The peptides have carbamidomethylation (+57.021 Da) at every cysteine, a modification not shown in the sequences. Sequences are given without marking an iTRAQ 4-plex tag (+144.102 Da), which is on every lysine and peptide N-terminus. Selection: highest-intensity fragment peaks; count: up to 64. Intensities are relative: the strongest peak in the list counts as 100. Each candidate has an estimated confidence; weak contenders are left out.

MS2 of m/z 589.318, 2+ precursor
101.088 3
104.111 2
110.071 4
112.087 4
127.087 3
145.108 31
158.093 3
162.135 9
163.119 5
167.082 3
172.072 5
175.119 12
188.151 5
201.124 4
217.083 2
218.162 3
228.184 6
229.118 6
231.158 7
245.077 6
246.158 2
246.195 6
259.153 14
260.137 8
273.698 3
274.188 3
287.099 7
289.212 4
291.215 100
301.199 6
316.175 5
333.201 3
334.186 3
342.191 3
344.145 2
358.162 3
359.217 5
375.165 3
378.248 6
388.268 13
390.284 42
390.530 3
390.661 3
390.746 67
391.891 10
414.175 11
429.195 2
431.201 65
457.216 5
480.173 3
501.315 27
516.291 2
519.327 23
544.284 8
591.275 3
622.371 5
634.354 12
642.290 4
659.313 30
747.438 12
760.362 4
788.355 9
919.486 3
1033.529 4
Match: NGDLDEVK
Match confidence: 99%
Modifications: only the fixed ones; Protein: Myotrophin (MTPN, P58546); Residues whose order the peaks leave open: none
Peaks accounted for: 291.215 y1; 390.284 y2; 519.327 y3; 634.354 y4; 747.438 y5; 919.486 y7; 259.153 b1; 316.175 b2; 431.201 b3; 544.284 b4; 659.313 b5; 788.355 b6; 274.188 y1-NH3; 501.315 y3-H2O; 414.175 b3-NH3; 642.290 b5-NH3; 231.158 a1; 516.291 a4; 760.362 a6; 201.124 int. DL-CO; 217.083 int. DE-CO; 229.118 int. DL; 245.077 int. DE; 344.145 int. DLD; 358.162 int. LDE; 145.108 cleaved tag

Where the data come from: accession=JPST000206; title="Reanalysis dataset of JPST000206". The specimen is from Homo sapiens. Sample conditions: strain: HCT116; material: cells; extract: IMAC phosphopeptide enrichment; itraq mix: metastatic clone (116, 117) and non-metastatic parent clone (114, 115). Digest: trypsin. The peptides were measured on LTQ Orbitrap Velos.